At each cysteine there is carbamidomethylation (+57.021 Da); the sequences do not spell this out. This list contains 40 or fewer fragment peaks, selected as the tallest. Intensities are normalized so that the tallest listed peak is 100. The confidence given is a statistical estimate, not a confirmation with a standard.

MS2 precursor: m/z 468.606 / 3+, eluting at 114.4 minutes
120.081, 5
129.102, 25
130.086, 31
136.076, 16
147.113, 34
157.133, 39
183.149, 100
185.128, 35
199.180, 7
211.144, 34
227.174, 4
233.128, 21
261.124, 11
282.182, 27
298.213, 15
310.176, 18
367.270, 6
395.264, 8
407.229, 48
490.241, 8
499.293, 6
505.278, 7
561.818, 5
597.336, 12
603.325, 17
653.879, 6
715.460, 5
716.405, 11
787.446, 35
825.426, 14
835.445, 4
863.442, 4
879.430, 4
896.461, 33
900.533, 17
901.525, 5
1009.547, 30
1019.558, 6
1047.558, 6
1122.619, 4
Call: PLAIIAFRDPYK [firm, 99%]
Mods: none
Calculated monoisotopic mass: 1402.7973 Da
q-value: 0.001
Source protein: Large ribosomal subunit protein uL2 (rpl-8, Q9XVF7)
Protein positions: 57-68
Measured neutral mass: 1402.796 Da
Ions assigned: 147.113 y1 | 310.176 y2 | 407.229 y3 | 825.426 y6 | 896.461 y7 | 1009.547 y8 | 505.278 y8++ | 1122.619 y9 | 561.818 y9++ | 597.336 y10++ | 653.879 y11++ | 211.144 b2 | 282.182 b3 | 395.264 b4 | 499.293 b9++ | 129.102 y1-H2O | 130.086 y1-NH3 | 879.430 y7-NH3 | 183.149 a2 | 367.270 a4 | 157.133 LA-CO internal | 185.128 LA internal | 199.180 II-CO internal | 227.174 II internal | 233.128 PY-CO internal | 261.124 PY internal | 298.213 LAI internal | 490.241 AFRD internal | 120.081 Imm-F | 136.076 Imm-Y

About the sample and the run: The sample comes from Caenorhabditis elegans. Experimental condition: material: whole animals, neuronal proteins labelled by TurboID; genotype: pan-neuronal pkc-1(A160E) gain of function; pan-neuronal TurboID; time: young adult; extract: streptavidin-enriched proteins, total peptides. enzyme=trypsin. Fragmentation was carried out by HCD, with Q Exactive HF as the instrument.